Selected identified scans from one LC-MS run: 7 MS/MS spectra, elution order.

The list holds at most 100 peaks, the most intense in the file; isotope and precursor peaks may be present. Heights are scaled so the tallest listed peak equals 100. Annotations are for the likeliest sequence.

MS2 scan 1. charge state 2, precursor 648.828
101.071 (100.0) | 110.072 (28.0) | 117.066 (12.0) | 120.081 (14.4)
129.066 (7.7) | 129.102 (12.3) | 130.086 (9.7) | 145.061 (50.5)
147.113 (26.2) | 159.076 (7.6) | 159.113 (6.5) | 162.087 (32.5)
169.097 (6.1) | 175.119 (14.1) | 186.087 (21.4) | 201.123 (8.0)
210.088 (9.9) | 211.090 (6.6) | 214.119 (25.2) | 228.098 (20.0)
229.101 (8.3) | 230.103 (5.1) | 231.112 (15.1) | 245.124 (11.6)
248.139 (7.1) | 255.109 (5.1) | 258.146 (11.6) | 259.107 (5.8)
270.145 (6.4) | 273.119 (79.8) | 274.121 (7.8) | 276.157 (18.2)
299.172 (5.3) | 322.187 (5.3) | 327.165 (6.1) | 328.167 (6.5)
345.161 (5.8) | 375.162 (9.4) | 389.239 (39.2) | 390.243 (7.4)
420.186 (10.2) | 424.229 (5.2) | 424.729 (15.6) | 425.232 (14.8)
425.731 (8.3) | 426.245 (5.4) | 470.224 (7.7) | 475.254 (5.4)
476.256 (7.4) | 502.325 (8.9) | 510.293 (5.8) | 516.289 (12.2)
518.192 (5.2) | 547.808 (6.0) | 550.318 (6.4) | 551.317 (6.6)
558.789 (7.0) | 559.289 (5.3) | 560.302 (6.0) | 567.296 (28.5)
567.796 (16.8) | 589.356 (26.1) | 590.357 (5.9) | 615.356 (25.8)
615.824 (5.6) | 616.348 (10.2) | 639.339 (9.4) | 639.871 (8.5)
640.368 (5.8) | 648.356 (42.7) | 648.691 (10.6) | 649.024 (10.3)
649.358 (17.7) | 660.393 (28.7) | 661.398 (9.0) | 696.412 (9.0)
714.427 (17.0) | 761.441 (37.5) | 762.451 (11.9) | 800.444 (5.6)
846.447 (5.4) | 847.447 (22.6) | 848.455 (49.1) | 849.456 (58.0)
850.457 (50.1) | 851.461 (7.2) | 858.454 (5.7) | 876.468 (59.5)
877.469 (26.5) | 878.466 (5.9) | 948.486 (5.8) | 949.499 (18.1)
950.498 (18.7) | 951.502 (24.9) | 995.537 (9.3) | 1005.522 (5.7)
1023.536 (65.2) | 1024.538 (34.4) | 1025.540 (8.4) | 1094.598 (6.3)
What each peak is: Imm-Q (101.071) | a2 (117.066) | Imm-F (120.081) | y1-H2O (129.102) | y1-NH3 (130.086) | b2 (145.061) | y1 (147.113) | a3 (245.124) | b3-H2O (255.109) | y2-H2O (258.146) | b3 (273.119) | b3 13C (274.121) | y2 (276.157) | y6-NH3²⁺ (322.187) | y3 (389.239) | y3 13C (390.243) | b4 (420.186) | y4 (502.325) | b5-NH3 (518.192) | y10-H2O²⁺ (567.296) | y10-H2O²⁺ 13C (567.796) | y5 (589.356) | y5 13C (590.357) | y6 (660.393) | y6 13C (661.398) | y7 (761.441) | y7 13C (762.451) | y8-H2O (858.454) | y8 (876.468) | y8 13C (877.469) | y8 13C2 (878.466) | y9-H2O (1005.522) | y9 (1023.536) | y9 13C (1024.538) | y9 13C2 (1025.540)
Interpretation: SGQFDTASILEK via the M+1 peak (confidence 99%)
Theoretical neutral mass: 1294.6405 Da | Organism: Psylliodes chrysocephalus | Measured neutral mass: 1295.641 Da (M+1 peak)

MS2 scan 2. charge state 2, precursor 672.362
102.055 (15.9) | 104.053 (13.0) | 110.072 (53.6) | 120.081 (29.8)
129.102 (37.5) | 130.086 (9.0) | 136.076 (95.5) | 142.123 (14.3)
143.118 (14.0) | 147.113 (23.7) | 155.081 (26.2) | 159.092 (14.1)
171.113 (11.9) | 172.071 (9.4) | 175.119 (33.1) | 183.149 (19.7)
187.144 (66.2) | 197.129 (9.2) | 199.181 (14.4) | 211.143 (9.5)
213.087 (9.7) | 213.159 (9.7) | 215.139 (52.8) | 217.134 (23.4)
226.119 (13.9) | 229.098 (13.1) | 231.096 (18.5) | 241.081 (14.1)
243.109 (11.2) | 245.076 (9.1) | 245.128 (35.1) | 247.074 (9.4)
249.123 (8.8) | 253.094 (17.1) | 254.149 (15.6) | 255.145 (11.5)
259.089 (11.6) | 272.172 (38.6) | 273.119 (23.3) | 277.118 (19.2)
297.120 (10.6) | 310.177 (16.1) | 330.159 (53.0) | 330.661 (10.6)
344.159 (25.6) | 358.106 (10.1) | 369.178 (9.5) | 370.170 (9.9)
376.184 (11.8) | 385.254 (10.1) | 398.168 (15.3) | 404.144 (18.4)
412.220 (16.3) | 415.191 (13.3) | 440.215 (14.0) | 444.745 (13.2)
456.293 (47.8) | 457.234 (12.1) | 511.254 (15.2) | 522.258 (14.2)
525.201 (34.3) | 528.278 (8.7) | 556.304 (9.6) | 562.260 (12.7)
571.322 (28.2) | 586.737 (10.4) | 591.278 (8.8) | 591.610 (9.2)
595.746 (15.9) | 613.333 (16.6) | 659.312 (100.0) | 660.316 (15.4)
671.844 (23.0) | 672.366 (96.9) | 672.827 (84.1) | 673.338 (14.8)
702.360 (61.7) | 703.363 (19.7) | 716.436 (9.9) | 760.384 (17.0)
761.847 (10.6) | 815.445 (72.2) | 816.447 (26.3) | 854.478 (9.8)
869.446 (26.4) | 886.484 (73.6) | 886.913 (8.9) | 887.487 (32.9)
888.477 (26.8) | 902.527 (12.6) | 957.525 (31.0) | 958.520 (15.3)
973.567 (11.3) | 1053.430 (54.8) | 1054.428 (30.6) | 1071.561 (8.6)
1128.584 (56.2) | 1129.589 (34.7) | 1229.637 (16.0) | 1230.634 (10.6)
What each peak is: Imm-M (104.053) | y1 (175.119) | a2 (187.144) | b2-H2O (197.129) | b2 (215.139) | internal GNA (243.109) | b3-H2O (254.149) | y2-NH3 (255.145) | y2 (272.172) | internal TGN (273.119) | internal TGNA (344.159) | b4-NH3 (369.178) | y3 (385.254) | b5-NH3 (440.215) | y4 (456.293) | b6-NH3 (511.254) | b6 (528.278) | y5 (571.322) | y6 (702.360) | y6 13C (703.363) | y7 (815.445) | y7 13C (816.447) | y8-NH3 (869.446) | y8 (886.484) | y8 13C (887.487) | y9 (957.525) | y9 13C (958.520) | b11 (1071.561) | y11 (1128.584) | y11 13C (1129.589) | y12 (1229.637) | y12 13C (1230.634)
Interpretation: ITGNAALMDALPR via the M+1 peak (confidence 99%)
Theoretical neutral mass: 1341.7075 Da | Organism: Psylliodes chrysocephalus | Measured neutral mass: 1342.709 Da (M+1 peak)

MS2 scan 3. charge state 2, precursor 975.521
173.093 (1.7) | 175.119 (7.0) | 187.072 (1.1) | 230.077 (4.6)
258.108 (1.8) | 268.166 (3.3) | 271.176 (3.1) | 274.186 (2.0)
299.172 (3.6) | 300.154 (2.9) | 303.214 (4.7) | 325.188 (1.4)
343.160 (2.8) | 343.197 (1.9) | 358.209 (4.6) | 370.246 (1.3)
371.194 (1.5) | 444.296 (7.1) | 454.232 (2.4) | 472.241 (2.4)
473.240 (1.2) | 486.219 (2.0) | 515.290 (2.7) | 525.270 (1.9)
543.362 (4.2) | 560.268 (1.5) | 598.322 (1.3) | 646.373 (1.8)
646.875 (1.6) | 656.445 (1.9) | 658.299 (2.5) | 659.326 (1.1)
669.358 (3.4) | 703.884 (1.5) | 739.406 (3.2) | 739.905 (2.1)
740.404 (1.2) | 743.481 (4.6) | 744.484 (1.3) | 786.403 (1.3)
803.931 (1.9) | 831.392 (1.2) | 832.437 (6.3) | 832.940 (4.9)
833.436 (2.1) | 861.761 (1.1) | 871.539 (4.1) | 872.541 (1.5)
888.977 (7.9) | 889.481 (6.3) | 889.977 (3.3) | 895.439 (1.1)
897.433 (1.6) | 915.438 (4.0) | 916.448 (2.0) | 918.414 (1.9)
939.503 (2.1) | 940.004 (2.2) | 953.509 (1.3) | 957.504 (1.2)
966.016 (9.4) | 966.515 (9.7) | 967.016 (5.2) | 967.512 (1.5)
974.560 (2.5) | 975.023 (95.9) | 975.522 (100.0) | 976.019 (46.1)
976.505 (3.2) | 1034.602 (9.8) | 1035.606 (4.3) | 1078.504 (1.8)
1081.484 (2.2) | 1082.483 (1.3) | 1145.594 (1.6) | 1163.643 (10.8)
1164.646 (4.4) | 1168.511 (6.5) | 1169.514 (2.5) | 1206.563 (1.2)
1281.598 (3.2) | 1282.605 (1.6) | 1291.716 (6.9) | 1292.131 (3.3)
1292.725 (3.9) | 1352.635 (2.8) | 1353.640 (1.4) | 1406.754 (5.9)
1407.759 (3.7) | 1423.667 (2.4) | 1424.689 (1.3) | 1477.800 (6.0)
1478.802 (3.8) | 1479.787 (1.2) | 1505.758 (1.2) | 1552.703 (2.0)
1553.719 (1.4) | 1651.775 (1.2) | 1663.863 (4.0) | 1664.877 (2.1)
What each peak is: b2 (173.093) | y1 (175.119) | internal GE (187.072) | internal GEA (258.108) | b3-H2O (268.166) | y2 (274.186) | internal LGE (300.154) | b4-H2O (325.188) | b4 (343.197) | y3-NH3 (370.246) | internal LGEA (371.194) | y4 (444.296) | b5-H2O (454.232) | b5 (472.241) | b5 13C (473.240) | b6-H2O (525.270) | y5 (543.362) | y11²⁺ (646.373) | y11²⁺ 13C (646.875) | y6 (656.445) | b7 (658.299) | y12²⁺ (703.884) | y13²⁺ (739.406) | y13²⁺ 13C (739.905) | y13²⁺ 13C2 (740.404) | y7 (743.481) | y7 13C (744.484) | b8 (786.403) | y14²⁺ (803.931) | y15²⁺ (832.437) | y15²⁺ 13C (832.940) | y15²⁺ 13C2 (833.436) | y8 (871.539) | y8 13C (872.541) | y16²⁺ (888.977) | y16²⁺ 13C (889.481) | y16²⁺ 13C2 (889.977) | b9-H2O (897.433) | b9 (915.438) | b9 13C (916.448) | y17²⁺ (939.503) | y17²⁺ 13C (940.004) | prec-H2O²⁺ (966.016) | prec-H2O²⁺ 13C (966.515) | prec-H2O²⁺ 13C2 (967.016) | prec-H2O²⁺ 13C3 (967.512) | prec²⁺ (975.023) | prec²⁺ 13C (975.522) | prec²⁺ 13C2 (976.019) | y9 (1034.602) | y9 13C (1035.606) | b10 (1078.504) | y10 (1163.643) | y10 13C (1164.646) | b11 (1206.563) | y12 (1406.754) | y12 13C (1407.759) | y13 (1477.800) | y13 13C (1478.802) | b14 (1505.758) | y15 (1663.863) | y15 13C (1664.877)
Interpretation: ATLGEADKEYQSIVGLVR via the M+1 peak (confidence 99%)
Theoretical neutral mass: 1948.0266 Da | Organism: Psylliodes chrysocephalus | Measured neutral mass: 1949.027 Da (M+1 peak)

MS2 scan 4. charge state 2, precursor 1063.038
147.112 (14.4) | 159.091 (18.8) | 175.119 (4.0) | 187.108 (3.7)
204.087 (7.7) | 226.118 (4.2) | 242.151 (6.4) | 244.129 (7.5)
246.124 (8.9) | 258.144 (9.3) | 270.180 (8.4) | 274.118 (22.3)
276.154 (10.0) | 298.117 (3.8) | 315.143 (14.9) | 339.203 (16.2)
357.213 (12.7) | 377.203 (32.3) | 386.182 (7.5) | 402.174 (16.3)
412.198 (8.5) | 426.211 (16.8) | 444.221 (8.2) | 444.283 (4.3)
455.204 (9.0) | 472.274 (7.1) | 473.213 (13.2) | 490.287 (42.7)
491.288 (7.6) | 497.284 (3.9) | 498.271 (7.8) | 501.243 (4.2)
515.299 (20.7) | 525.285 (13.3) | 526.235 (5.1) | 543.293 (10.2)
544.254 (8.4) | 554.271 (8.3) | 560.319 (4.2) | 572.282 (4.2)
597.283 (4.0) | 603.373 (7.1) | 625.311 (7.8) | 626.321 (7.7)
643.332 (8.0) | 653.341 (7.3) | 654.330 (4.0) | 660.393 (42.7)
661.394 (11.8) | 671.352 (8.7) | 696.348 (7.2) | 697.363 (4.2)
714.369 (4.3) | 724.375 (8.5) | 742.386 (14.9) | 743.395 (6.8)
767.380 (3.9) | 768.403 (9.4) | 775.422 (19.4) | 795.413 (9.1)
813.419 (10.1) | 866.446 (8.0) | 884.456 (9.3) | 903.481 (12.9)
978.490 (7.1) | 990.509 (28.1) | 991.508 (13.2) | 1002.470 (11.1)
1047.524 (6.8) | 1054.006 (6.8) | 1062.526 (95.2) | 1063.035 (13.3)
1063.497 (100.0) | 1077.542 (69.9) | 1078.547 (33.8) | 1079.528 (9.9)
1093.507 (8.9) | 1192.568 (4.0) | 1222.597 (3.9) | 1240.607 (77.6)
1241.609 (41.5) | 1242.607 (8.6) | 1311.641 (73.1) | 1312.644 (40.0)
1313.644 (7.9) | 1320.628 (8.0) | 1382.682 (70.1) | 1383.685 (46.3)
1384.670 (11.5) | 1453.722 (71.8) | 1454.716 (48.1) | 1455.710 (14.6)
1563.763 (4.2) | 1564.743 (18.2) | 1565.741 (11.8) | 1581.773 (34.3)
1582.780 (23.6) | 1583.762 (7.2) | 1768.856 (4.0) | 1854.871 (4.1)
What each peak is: y1 (147.112) | Imm-W (159.091) | internal VS (187.108) | internal GVS-H2O (226.118) | internal GVS (244.129) | internal SW-CO (246.124) | y2-H2O (258.144) | b3 (270.180) | internal SW (274.118) | y2 (276.154) | internal WQ (315.143) | b4-H2O (339.203) | b4 (357.213) | y3 (377.203) | internal WQA (386.182) | internal SWQ (402.174) | y4-H2O (472.274) | internal SWQA (473.213) | y4 (490.287) | y4 13C (491.288) | internal VSWQ (501.243) | a5 (515.299) | b5-H2O (525.285) | b5 (543.293) | y5 (603.373) | b6-H2O (653.341) | b6-NH3 (654.330) | y6 (660.393) | y6 13C (661.394) | b6 (671.352) | b7-H2O (724.375) | b7 (742.386) | b7 13C (743.395) | y7 (775.422) | b8-H2O (795.413) | b8 (813.419) | b9-H2O (866.446) | b9 (884.456) | y8 (903.481) | y9 (990.509) | y9 13C (991.508) | b10 (1047.524) | prec²⁺ (1062.526) | prec²⁺ 13C (1063.035) | y10 (1077.542) | y10 13C (1078.547) | y11-H2O (1222.597) | y11 (1240.607) | y11 13C (1241.609) | y11 13C2 (1242.607) | y12 (1311.641) | y12 13C (1312.644) | y12 13C2 (1313.644) | y13 (1382.682) | y13 13C (1383.685) | y14 (1453.722) | y14 13C (1454.716) | y14 13C2 (1455.710) | y15-H2O (1563.763) | y15-NH3 (1564.743) | y15-NH3 13C (1565.741) | y15 (1581.773) | y15 13C (1582.780) | y17 (1854.871)
Interpretation: LGVSWQAAAYSSQDGILTEK via the M+1 peak (confidence 99%)
Theoretical neutral mass: 2123.0535 Da | Organism: Psylliodes chrysocephalus | Measured neutral mass: 2124.061 Da (M+1 peak)

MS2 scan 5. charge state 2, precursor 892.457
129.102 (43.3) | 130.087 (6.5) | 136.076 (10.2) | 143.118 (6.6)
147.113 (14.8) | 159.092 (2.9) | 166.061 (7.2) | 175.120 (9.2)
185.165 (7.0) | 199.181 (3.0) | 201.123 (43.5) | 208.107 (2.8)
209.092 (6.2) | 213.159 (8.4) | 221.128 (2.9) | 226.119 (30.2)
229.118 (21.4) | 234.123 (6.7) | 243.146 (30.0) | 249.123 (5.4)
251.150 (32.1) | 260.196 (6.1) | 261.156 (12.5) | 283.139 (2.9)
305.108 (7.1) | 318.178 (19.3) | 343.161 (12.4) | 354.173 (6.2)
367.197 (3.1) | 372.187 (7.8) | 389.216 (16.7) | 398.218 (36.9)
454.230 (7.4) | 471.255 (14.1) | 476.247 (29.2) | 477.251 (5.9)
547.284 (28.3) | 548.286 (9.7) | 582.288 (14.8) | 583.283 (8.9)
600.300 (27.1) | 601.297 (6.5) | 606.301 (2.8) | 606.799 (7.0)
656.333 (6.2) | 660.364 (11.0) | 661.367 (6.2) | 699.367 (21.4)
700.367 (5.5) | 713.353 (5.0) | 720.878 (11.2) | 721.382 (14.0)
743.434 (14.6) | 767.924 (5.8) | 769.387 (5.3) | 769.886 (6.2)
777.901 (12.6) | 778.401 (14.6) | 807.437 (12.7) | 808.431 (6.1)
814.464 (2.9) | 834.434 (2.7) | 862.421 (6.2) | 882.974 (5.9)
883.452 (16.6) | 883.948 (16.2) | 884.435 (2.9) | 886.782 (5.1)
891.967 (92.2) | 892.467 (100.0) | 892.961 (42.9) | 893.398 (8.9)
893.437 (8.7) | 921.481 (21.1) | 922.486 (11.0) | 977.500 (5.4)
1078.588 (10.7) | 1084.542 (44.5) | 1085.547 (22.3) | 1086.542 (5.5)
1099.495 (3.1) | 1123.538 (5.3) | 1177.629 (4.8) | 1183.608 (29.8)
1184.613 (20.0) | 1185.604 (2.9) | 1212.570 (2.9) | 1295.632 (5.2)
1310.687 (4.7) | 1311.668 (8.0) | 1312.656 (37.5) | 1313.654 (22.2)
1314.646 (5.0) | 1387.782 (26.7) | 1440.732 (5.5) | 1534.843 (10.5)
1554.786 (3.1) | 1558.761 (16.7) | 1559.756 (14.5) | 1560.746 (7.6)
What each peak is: y1-H2O (129.102) | y1-NH3 (130.087) | Imm-Y (136.076) | y1 (147.113) | a2 (201.123) | b2 (229.118) | y2-H2O (243.146) | y2 (261.156) | y3 (318.178) | b3 (343.161) | y4-NH3 (372.187) | y4 (389.216) | b4-NH3 (454.230) | b4 (471.255) | y5 (476.247) | y5 13C (477.251) | y6 (547.284) | y6 13C (548.286) | b5-H2O (582.288) | b5 (600.300) | y7 (660.364) | y7 13C (661.367) | b6 (699.367) | b6 13C (700.367) | y13²⁺ (720.878) | y13²⁺ 13C (721.382) | y14-NH3²⁺ (769.387) | y14-NH3²⁺ 13C (769.886) | y14²⁺ (777.901) | y14²⁺ 13C (778.401) | y8 (807.437) | y15²⁺ (834.434) | y9 (921.481) | y9 13C (922.486) | y10 (1084.542) | y10 13C (1085.547) | y10 13C2 (1086.542) | b9 (1123.538) | y11 (1183.608) | y11 13C (1184.613) | y12-NH3 (1295.632) | y12 (1312.656) | y12 13C (1313.654) | y12 13C2 (1314.646) | y14 (1554.786)
Interpretation: DINKEVYNFLASAGNK via the M+1 peak (confidence 99%)
Theoretical neutral mass: 1781.8948 Da | Organism: Psylliodes chrysocephalus | Measured neutral mass: 1782.899 Da (M+1 peak)

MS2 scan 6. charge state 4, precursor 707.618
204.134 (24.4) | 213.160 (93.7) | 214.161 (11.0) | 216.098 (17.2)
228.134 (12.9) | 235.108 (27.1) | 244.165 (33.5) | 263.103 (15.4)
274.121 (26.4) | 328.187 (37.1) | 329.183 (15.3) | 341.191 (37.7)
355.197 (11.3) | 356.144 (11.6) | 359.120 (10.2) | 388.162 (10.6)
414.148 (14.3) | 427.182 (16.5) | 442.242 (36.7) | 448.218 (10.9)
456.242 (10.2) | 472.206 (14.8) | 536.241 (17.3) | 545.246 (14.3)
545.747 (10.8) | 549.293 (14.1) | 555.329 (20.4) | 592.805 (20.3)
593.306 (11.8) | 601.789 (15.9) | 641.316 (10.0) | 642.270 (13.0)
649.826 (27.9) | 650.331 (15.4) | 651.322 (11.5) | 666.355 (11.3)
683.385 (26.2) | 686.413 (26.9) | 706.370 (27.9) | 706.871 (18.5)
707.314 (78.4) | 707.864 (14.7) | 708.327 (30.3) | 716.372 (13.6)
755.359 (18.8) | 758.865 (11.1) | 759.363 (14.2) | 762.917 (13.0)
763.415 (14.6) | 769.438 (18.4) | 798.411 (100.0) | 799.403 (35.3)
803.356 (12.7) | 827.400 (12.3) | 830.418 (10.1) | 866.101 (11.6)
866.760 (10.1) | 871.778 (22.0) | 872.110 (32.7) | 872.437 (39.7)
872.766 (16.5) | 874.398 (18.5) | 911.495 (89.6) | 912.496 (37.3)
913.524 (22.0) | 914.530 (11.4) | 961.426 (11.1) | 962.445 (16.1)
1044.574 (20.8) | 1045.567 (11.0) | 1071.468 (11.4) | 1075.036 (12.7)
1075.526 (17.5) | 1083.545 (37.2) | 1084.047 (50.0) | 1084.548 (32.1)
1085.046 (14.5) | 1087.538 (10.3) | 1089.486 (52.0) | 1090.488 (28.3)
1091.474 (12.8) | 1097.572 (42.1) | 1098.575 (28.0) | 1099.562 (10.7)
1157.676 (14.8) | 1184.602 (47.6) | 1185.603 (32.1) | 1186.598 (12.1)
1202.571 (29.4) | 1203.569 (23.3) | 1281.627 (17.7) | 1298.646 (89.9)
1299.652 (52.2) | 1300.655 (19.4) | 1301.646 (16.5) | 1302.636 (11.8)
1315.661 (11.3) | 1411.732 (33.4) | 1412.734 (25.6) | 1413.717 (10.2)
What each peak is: y2 (204.134) | b2 (213.160) | b2 13C (214.161) | internal SQ (216.098) | internal IN (228.134) | internal DF-CO (235.108) | internal DF (263.103) | b3 (328.187) | internal SQI (329.183) | y3 (341.191) | internal KPE (355.197) | internal PEE (356.144) | internal NSW (388.162) | internal PEEA (427.182) | y4 (442.242) | internal DFGK (448.218) | y9²⁺ (549.293) | y5 (555.329) | y10²⁺ (592.805) | y10²⁺ 13C (593.306) | y11-NH3²⁺ (641.316) | internal PEEASQ (642.270) | y11²⁺ (649.826) | y11²⁺ 13C (650.331) | b12²⁺ (651.322) | y6-NH3 (666.355) | y6 (683.385) | y13²⁺ (762.917) | y13²⁺ 13C (763.415) | y7 (798.411) | y23³⁺ (871.778) | y23³⁺ 13C (872.110) | y23³⁺ 13C2 (872.437) | y23³⁺ 13C3 (872.766) | y8 (911.495) | y8 13C (912.496) | y19-NH3²⁺ (1075.036) | y19²⁺ (1083.545) | y19²⁺ 13C (1084.047) | y19²⁺ 13C2 (1084.548) | y19²⁺ 13C3 (1085.046) | y9 (1097.572) | y9 13C (1098.575) | y10 (1184.602) | y10 13C (1185.603) | y10 13C2 (1186.598) | y11-NH3 (1281.627) | y11 (1298.646) | y11 13C (1299.652) | y11 13C2 (1300.655) | y12 (1411.732) | y12 13C (1412.734)
Interpretation: LVDFGKPEEASQIINSWIDQLTHGK via the M+2 peak (confidence 99%)
Theoretical neutral mass: 2824.4396 Da | Organism: Psylliodes chrysocephalus | Measured neutral mass: 2826.443 Da (M+2 peak)

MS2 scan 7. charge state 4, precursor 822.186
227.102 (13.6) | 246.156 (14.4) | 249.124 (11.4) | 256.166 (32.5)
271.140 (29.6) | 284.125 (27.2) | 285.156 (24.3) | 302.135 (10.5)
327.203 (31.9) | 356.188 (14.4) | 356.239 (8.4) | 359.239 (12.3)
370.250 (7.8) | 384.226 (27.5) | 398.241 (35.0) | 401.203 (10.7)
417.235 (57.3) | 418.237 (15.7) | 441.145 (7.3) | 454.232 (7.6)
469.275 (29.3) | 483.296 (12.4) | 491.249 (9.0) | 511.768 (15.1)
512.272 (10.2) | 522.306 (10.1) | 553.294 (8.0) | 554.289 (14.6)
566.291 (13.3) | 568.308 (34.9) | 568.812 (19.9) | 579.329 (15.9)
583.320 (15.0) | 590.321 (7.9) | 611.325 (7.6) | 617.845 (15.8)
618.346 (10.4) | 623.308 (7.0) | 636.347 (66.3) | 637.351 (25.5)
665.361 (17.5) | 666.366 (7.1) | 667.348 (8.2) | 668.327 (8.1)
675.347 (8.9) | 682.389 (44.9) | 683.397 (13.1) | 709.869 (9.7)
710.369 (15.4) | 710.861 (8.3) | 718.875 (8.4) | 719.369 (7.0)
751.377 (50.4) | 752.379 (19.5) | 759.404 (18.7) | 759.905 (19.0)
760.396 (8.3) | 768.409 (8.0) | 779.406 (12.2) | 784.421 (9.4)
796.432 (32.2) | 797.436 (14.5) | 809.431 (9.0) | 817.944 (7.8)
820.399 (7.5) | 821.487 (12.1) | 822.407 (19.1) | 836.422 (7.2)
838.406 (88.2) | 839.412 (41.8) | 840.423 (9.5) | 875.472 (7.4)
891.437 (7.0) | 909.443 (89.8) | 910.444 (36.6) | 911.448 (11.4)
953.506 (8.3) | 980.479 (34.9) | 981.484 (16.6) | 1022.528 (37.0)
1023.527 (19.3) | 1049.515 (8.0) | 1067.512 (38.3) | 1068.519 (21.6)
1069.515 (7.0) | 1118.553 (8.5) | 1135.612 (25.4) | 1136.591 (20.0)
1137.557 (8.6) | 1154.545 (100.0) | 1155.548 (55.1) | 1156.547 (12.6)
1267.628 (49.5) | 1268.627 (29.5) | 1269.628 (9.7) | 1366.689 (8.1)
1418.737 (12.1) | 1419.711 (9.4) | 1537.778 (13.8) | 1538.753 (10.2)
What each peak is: internal PE (227.102) | y2 (246.156) | b3 (256.166) | internal GNV (271.140) | internal VDS-H2O (284.125) | internal ANV (285.156) | internal VDS (302.135) | b4 (327.203) | y3 (359.239) | internal VIGN (384.226) | b5 (398.241) | internal VDSV (401.203) | internal NPEI (454.232) | b6 (469.275) | y4 (522.306) | b7-NH3 (566.291) | y5 (579.329) | b7 (583.320) | y6 (636.347) | y6 13C (637.351) | b8-NH3 (665.361) | b8-NH3 13C (666.366) | b8 (682.389) | b8 13C (683.397) | y7 (751.377) | y7 13C (752.379) | b9-NH3 (779.406) | b9 (796.432) | b9 13C (797.436) | y8-H2O (820.399) | y8 (838.406) | y8 13C (839.412) | y8 13C2 (840.423) | y9-H2O (891.437) | y9 (909.443) | y9 13C (910.444) | y9 13C2 (911.448) | y10 (980.479) | y10 13C (981.484) | b11 (1022.528) | b11 13C (1023.527) | y11 (1067.512) | y11 13C (1068.519) | y11 13C2 (1069.515) | b12 (1135.612) | y12 (1154.545) | y12 13C (1155.548) | y12 13C2 (1156.547) | y13 (1267.628) | y13 13C (1268.627) | y13 13C2 (1269.628) | y14 (1366.689) | b15-H2O (1418.737) | b15-NH3 (1419.711)
Interpretation: AALAAANVNPEIVDSVVIGNVISSAASDGGYLAR via the M+1 peak (confidence 98%)
Theoretical neutral mass: 3283.7048 Da | Organism: Psylliodes chrysocephalus | Measured neutral mass: 3284.715 Da (M+1 peak)

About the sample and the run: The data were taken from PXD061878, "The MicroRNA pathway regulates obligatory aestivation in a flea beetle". Organism(s): Psylliodes chrysocephalus. Recorded for this sample: material: whole body, adult females (pool of 4). The protease here was trypsin. Peptides were fragmented with HCD and the spectra were recorded on Q Exactive.